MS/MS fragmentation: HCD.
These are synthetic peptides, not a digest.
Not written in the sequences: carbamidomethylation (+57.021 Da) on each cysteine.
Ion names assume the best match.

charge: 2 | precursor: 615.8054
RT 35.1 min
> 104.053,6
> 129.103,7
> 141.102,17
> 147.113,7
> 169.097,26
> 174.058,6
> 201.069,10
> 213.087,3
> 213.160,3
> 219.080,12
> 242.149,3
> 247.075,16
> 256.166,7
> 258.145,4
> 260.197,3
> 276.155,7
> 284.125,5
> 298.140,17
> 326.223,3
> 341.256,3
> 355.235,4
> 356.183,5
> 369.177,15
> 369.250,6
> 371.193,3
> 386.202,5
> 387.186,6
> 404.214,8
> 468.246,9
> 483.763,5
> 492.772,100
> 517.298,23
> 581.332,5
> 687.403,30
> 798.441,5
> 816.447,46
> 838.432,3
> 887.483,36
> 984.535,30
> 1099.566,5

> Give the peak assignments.
104.05: imm M
129.10: y1-18
141.10: int(PA-28)
147.11: y1
169.10: int(PA)
213.09: int(DP)
213.16: int(VL)
219.08: a2
242.15: int(LQ)
247.08: b2
258.15: y2-18
276.16: y2
284.13: int(DPA)
298.14: int(PAE)
369.18: int(PAEA)
371.19: int(LQE)
386.20: y3-18
387.19: y3-17
404.21: y3
468.25: int(PAEAV)
483.76: y9-18(2+)
492.77: y9(2+)
517.30: y4
581.33: int(PAEAVL)
687.40: y6
798.44: y7-18
816.45: y7
887.48: y8
984.54: y9
1099.57: y10

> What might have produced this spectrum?
MDPAEAVLQEK
Probability: 99%
Close rivals: none found

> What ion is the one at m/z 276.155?
Peak m/z 276.155 -> y2: the last 2 residues (EK), charge 1+.

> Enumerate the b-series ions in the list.
b2.

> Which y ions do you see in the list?
y1, y2, y3, y4, y6, y7, y8, y9 and y10.

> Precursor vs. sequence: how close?
Error in ppm: 0.0 (calculated m/z 615.8054).